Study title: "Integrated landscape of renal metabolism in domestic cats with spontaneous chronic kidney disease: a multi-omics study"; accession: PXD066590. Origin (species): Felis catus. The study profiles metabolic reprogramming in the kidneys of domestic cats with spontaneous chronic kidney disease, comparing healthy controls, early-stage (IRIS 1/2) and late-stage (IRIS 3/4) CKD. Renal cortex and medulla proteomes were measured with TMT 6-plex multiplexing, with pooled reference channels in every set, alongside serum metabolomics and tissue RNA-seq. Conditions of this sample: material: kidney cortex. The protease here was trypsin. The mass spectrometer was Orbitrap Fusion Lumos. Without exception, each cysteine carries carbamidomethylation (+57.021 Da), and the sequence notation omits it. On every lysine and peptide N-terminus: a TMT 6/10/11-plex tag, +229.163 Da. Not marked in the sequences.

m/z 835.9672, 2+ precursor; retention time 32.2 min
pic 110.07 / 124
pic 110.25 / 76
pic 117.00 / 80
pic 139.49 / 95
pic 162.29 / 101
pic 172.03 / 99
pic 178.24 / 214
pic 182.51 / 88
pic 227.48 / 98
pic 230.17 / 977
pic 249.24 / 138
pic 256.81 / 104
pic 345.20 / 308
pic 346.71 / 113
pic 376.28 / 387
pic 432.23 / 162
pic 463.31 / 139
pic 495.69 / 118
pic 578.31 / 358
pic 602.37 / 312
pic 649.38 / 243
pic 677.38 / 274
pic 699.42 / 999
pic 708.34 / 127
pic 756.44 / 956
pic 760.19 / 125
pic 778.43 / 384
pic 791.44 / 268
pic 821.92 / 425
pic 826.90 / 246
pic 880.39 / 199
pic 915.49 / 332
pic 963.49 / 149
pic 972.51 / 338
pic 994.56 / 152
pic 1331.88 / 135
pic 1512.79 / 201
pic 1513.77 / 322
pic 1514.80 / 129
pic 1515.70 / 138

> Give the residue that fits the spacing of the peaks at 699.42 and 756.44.
The observed gap, 57.02, agrees with the residue mass of glycine (G), 57.02.

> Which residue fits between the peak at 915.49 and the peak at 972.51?
For a gap of 57.02, the match is glycine (G), with residue mass 57.02.

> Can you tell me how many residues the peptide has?
A total of 12 residues.

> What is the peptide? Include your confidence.
1. SFGGVTHGPPEK	0.99

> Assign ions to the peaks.
- 376.28: y1
- 602.37: y3
- 699.42: y4
- 756.44: y5
- 994.56: y7
- 578.31: b4
- 677.38: b5
- 778.43: b6
- 915.49: b7
- 972.51: b8
- 649.38: a5
- 110.07: H immonium
- 230.17: cleaved tag